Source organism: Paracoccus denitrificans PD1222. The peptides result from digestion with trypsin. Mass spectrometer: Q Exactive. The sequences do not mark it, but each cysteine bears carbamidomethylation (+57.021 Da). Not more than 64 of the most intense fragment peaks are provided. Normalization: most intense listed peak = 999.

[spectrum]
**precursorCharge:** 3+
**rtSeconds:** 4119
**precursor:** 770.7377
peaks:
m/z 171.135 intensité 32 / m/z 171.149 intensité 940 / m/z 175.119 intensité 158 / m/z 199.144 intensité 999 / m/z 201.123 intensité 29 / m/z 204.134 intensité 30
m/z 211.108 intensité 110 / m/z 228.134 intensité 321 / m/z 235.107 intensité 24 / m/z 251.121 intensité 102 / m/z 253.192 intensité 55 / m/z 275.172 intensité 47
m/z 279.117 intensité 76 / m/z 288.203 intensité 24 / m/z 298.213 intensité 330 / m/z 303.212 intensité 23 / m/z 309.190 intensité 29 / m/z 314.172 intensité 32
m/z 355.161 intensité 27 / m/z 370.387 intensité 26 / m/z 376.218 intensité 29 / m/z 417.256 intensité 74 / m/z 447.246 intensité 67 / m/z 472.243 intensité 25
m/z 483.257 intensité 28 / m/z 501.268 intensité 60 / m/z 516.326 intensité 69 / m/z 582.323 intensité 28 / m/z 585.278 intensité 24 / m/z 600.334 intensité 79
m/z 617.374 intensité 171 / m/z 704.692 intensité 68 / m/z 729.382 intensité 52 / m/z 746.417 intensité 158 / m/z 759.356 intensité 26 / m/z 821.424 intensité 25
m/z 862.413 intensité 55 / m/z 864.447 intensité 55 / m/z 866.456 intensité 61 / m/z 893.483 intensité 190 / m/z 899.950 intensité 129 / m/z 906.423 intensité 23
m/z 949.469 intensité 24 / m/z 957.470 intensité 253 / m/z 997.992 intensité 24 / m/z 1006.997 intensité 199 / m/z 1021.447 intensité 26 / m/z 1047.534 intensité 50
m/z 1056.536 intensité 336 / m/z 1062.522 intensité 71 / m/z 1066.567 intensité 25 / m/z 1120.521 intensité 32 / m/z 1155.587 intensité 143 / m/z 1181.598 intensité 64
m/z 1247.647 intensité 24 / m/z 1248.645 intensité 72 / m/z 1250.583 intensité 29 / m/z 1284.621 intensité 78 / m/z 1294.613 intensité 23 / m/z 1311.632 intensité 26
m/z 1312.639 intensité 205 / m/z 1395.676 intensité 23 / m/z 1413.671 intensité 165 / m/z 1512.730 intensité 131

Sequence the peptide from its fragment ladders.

The precursor, m/z 770.7377 with charge state 3+, has neutral mass 2309.191 Da.

y series read C-terminus first; origin at water plus a proton (19.018):
y1 175.119: +156.101 = R
y2 303.212: +128.093 = K
y3 417.256: +114.044 = N
y4 516.326: +99.070 = V
y5 617.374: +101.048 = T
y6 746.417: +129.043 = E
y7 893.483: +147.066 = F
y9 1155.587: +262.104 = a gap (could be D + F, in either order)
y10 1284.621: +129.034 = E
y11 1413.671: +129.050 = E
y12 1512.730: +99.059 = V
From: last y ion; to: whole peptide (MH+); difference: 797.47 = a gap of unknown composition

b series, reading in from the N-terminus, initial value a proton (1.007):
b2 199.144: +198.137 = maybe V + V
b3 298.213: +99.069 = V

Joining the ladders at b 298.213 and y 1512.730: 500.26 = a gap of unknown composition

Sequence with mass gaps: <gap 198.137>V<gap 500.26>VEE<gap 262.104>FETVNKR.

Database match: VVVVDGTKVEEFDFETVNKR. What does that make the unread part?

The gap of 198.137 is VV, calculated 198.137.
The gap of 500.26 is VDGTK, calculated 500.259.
The gap of 262.104 is FD, calculated 262.095.
The peptide's calculated mass is 2309.190 Da.

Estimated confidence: very strong
Annotated peaks: 199.144 (b2); 171.149 (a2); 1056.536 (y18 2+); 298.213 (b3); 957.470 (y16 2+); 1006.997 (y17 2+); 893.483 (y7); 617.374 (y5); 1413.671 (y11); 746.417 (y6); 175.119 (y1); 1155.587 (y9); 1512.730 (y12); 899.950 (y15 2+); 1284.621 (y10); 417.256 (y3); 516.326 (y4); 704.692 (y18 3+); 447.246 (y7 2+); 729.382 (y6-NH3); 1047.534 (y18-H2O 2+); 314.172 (internal-VVD); 309.190 (y5 2+); 201.123 (internal-TV); 997.992 (y17-H2O 2+); 303.212 (y2)